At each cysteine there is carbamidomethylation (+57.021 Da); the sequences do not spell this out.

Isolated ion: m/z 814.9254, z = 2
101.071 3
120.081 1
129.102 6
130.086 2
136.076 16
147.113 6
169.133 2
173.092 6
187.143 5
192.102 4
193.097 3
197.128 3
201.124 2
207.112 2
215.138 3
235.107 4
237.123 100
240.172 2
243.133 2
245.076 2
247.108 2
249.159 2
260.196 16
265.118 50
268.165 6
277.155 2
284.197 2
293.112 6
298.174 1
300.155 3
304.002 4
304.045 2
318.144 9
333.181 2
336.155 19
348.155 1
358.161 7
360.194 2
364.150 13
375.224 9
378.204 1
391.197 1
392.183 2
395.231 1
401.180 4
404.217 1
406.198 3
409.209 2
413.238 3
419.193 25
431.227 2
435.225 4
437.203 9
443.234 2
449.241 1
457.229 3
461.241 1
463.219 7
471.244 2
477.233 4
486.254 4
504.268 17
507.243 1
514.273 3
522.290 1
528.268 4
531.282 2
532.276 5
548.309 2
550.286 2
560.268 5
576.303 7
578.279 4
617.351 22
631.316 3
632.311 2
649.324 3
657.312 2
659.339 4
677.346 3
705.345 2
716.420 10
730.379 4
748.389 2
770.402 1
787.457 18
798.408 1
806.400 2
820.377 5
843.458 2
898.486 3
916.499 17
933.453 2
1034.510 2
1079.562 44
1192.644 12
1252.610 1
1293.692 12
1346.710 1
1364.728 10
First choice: TYATIYEAVIEDLK
Match probability: 99%
PTMs: none
Molecular formula: C75H117N15O25
Matched intensity: 82%
Bonds covered: 12 of 13
Measured neutral mass: 1627.836 Da
Annotated peaks: y1-18 = 129.102; y1-17 = 130.086; Imm-Y = 136.076; y1 = 147.113; int AT = 173.092; int TI-28 = 187.143; int TI-18 = 197.128; int YA-28 = 207.112; int TI = 215.138; int YA = 235.107; a2 = 237.123; int IE = 243.133; int ED = 245.076; b2-18 = 247.108; int IY-28 = 249.159; y2 = 260.196; b2 = 265.118; int IY = 277.155; int AVI = 284.197; int YE = 293.112; int EAV = 300.155; b3-18 = 318.144; b3 = 336.155; int IED = 358.161; int TIY-18 = 360.194; int YEA = 364.150; y3 = 375.224; int TIY = 378.204; int IYE = 406.198; a4 = 409.209; int EAVI = 413.238; b4-18 = 419.193; b4 = 437.203; int YATI = 449.241; int VIED = 457.229; int YEAV = 463.219; int IEDL = 471.244; int IYEA = 477.233; y4-18 = 486.254; y4 = 504.268; int TIYE = 507.243; a5 = 522.290; y9-18^2 = 531.282; b5-18 = 532.276; b5 = 550.286; y5 = 617.351; y6 = 716.420; y7 = 787.457; y8-18 = 898.486; y8 = 916.499; y9 = 1079.562; y10 = 1192.644; y11 = 1293.692; y12-18 = 1346.710; y12 = 1364.728

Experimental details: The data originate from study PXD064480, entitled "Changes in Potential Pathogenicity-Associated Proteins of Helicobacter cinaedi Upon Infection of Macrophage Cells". Sampled organism(s): Helicobacter cinaedi CCUG 18818 = ATCC BAA-847. Sample details: strain: ATCC BAA-847. The peptides result from digestion with trypsin. Which instrument? Q Exactive HF.